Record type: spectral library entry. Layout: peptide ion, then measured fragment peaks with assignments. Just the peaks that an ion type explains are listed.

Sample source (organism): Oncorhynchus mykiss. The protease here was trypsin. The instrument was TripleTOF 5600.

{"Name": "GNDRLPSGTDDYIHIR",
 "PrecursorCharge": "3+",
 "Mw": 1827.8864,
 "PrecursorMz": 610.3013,
 "msms": [[288.202,21,"y2"],[425.269,64,"y3"],[443.198,36,"b4"],[538.339,43,"y4"],[556.288,100,"b5"],[701.409,74,"y5"],[779.371,21,"b8-H2O"],[797.378,38,"b8"],[931.447,58,"y7"],[1128.500,37,"b11"]]}
Certainty: very high